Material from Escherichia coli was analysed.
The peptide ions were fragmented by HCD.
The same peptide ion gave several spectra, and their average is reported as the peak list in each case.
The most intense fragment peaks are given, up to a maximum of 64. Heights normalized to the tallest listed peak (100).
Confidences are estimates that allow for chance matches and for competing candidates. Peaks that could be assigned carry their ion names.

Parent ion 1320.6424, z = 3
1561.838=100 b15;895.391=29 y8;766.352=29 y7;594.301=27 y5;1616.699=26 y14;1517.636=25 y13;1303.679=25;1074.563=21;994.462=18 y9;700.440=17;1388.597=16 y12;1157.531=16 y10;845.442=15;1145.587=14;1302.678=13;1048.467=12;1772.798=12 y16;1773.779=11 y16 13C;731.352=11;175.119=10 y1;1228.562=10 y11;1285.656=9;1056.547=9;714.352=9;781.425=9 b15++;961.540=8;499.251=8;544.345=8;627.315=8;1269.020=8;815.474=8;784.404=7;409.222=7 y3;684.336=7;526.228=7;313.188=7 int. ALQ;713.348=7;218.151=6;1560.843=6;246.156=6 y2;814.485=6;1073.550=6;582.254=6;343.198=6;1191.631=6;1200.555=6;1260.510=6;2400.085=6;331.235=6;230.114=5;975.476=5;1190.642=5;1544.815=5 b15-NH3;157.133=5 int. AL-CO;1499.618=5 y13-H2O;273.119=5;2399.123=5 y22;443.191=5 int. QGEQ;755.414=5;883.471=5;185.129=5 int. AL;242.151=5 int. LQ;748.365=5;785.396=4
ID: SM(ox)GQAAARFGLSLVRALQGEQGVVEC(cam)AYVEGDGQYAR
Reliability: fairly confident
Alternatives: -
Explained intensity: 54%
Protein: Malate dehydrogenase (mdh, P61889)
Protein's organism: Escherichia coli